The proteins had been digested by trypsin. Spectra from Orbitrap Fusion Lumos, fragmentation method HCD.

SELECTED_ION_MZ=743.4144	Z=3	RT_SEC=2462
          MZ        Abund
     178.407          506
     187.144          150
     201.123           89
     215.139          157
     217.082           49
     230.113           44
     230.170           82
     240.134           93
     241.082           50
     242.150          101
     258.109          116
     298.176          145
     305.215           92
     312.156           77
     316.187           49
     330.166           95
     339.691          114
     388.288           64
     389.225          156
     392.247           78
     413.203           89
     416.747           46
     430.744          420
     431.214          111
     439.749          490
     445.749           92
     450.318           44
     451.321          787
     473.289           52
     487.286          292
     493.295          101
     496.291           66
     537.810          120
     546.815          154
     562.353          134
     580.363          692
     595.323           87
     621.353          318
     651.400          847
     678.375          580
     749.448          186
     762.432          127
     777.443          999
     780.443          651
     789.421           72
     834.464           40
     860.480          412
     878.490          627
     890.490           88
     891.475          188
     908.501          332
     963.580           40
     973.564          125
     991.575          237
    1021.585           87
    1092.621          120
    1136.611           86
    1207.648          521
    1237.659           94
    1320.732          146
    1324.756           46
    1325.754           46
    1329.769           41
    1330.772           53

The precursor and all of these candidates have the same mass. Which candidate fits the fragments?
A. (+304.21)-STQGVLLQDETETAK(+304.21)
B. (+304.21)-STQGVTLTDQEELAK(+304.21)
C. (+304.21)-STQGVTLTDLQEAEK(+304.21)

Option: C; peptide: (+304.21)-STQGVTLTDLQEAEK(+304.21).

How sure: 0.99
Assignments: 187.14: internal TL-CO | 201.12: internal VT | 215.14: internal TL | 217.08: internal TD | 230.11: internal TQ | 242.15: internal LQ | 258.11: internal QE | 298.18: internal TLT-H2O | 305.22: intact tag | 312.16: internal LTD-H2O | 316.19: internal TLT | 330.17: internal LTD | 392.25: b1 | 431.21: internal TLTD | 445.75: y5-H2O++ | 451.32: y1 | 493.30: b2 | 562.35: y2-H2O | 580.36: y2 | 621.35: b3 | 651.40: y3 | 678.38: b4 | 749.45: a5 | 762.43: y4-H2O | 777.44: b5 | 780.44: y4 | 860.48: b6-H2O | 878.49: b6 | 890.49: y5-H2O | 891.48: y5-NH3 | 908.50: y5 | 963.58: a7 | 973.56: b7-H2O | 991.58: b7 | 1021.59: y6 | 1092.62: b8 | 1136.61: y7 | 1207.65: b9 | 1237.66: y8 | 1320.73: b10